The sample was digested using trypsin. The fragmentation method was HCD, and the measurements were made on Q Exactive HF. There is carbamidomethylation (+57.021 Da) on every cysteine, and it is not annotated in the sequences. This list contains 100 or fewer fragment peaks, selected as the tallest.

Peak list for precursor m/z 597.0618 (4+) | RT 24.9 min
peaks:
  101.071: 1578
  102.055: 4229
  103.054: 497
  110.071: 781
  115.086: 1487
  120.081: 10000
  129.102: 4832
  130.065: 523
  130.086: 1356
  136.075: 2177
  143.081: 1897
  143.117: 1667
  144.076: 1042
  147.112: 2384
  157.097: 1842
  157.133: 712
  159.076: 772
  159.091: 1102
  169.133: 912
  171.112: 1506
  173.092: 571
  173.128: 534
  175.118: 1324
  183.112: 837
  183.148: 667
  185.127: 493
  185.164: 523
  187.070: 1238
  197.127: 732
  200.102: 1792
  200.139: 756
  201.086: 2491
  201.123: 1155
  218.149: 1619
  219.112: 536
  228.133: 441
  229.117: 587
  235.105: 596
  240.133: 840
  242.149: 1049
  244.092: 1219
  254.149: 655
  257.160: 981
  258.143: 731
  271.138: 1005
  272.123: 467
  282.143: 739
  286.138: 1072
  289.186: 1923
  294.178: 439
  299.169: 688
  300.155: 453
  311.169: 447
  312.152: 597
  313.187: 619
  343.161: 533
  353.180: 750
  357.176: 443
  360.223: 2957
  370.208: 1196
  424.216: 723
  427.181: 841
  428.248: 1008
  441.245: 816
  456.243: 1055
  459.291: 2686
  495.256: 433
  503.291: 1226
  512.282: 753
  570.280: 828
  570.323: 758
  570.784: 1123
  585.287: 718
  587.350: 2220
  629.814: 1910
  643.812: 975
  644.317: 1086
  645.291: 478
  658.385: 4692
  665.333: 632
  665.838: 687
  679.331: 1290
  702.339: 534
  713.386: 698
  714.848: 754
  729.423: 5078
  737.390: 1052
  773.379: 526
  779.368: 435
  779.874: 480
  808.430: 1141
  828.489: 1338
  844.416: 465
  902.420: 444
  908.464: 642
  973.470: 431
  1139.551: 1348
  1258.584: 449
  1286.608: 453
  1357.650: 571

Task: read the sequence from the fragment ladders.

Given a precursor m/z of 597.0618 and a charge of 4+, the neutral mass equals 2384.218 Da.

From the C-terminus, the y series, with water plus one proton (19.018) as its origin:
y1 147.112: +128.094 = K
y2 218.149: +71.037 = A
y3 289.186: +71.037 = A
y4 360.223: +71.037 = A
y5 459.291: +99.068 = V
y6 587.350: +128.059 = Q
y7 658.385: +71.035 = A
y8 729.423: +71.038 = A
y9 828.489: +99.066 = V
Subtract the last y ion from the whole peptide (MH+): 1556.74 = unidentified residues

b ladder from the N-terminus, baseline proton = 1.007:
b 157.097: +156.090 = a gap consistent with R, or G + V
b 286.138: +129.041 = E
b 343.161: +57.023 = G
b 456.243: +113.082 = L/I
b 585.287: +129.044 = E
b 713.386: +128.099 = K
b 1139.551: +426.165 = unidentified residues
b 1286.608: +147.057 = F
b 1357.650: +71.042 = A

From b 1357.650, y 828.489 and the neutral mass: 200.09 = a gap consistent with A + E

Combined: (156.090 Da)EGLEK(426.165 Da)FA(200.09 Da)VAAQVAAAK. These steps give only the mass of each gap. Leu and Ile weigh the same, so both are written L.

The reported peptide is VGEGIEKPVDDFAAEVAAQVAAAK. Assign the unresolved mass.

156.090 Da is VG, whose residues add up to 156.090.
426.165 Da is PVDD, whose residues add up to 426.175.
200.09 Da is AE, whose residues add up to 200.080.
Calculated mass 2384.222 Da; observed 2384.218 Da.

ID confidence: almost certain
Peak assignments:
- 101.071: imm(Q)
- 102.055: imm(E)
- 115.086: internal AA-CO
- 120.081: imm(F)
- 129.102: a2
- 130.086: y1-NH3
- 143.081: internal AA
- 143.117: internal GI-CO
- 147.112: y1
- 157.097: b2
- 159.076: internal GE-CO
- 169.133: internal PV-CO
- 171.112: internal GI
- 173.092: internal AE-CO
- 187.070: internal GE
- 197.127: internal PV
- 200.102: internal AQ
- 200.139: y2-H2O
- 201.086: internal AE
- 201.123: y2-NH3
- 218.149: y2
- 219.112: internal FA
- 228.133: internal QV
- 229.117: internal EV
- 242.149: internal VAA
- 244.092: internal GEG
- 258.143: a3
- 271.138: internal AAQ
- 272.123: internal AAE
- 282.143: internal EGI-H2O
- 286.138: b3
- 289.186: y3
- 294.178: y6++
- 299.169: internal AQV
- 300.155: internal EGI
- 312.152: internal PVD
- 313.187: internal VAAA
- 343.161: b4
- 357.176: internal GEGI
- 360.223: y4
- 370.208: internal VAAQ
- 427.181: internal PVDD
- 428.248: a5
- 456.243: b5
- 459.291: y5
- 570.280: b11++
- 570.323: y6-NH3
- 570.784: b11++ M+1
- 585.287: b6
- 587.350: y6
- 643.812: b12++
- 644.317: b12++ M+1
- 658.385: y7
- 679.331: b13++
- 713.386: b7
- 714.848: b14++
- 729.423: y8
- 779.368: b15++
- 779.874: b15++ M+1
- 828.489: y9
- 1139.551: b11
- 1286.608: b12
- 1357.650: b13